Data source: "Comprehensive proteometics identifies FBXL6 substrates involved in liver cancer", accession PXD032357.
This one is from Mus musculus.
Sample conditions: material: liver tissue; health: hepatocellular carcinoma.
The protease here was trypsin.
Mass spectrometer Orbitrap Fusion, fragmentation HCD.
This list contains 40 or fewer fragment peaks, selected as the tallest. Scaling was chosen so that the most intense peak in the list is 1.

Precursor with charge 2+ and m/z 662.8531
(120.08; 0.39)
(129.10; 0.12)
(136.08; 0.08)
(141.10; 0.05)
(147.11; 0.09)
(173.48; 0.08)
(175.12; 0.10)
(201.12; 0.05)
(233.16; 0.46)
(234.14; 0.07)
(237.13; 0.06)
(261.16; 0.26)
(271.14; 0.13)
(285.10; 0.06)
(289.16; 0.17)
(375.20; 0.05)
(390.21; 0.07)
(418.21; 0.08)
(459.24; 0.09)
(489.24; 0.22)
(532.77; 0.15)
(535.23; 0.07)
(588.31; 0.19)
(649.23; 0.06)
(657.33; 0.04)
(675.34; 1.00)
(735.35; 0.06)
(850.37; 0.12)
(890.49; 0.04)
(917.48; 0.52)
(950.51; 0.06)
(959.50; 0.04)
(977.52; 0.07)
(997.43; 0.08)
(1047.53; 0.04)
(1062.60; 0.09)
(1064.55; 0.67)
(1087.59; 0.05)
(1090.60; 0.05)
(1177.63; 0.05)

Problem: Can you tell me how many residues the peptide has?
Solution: 10 residues long.

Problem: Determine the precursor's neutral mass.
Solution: 1323.692 Da, from (m/z − 1.00728) × 2.

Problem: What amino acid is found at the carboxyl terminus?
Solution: R, that is, arginine.

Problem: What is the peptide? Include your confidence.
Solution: FLFK(gg)SVAENR, near certain, 99%

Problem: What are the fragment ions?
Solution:
175.12: y(1)
289.16: y(2)
418.21: y(3)
489.24: y(4)
588.31: y(5)
675.34: y(6)
917.48: y(7)
459.24: y(7)²⁺
1064.55: y(8)
532.77: y(8)²⁺
1177.63: y(9)
261.16: b(2)
657.33: y(6)-H2O
1047.53: y(8)-NH3
390.21: b(3)-H2O
233.16: a(2)
120.08: imm. F

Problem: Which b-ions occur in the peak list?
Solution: b2.

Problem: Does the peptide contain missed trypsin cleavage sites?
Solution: No.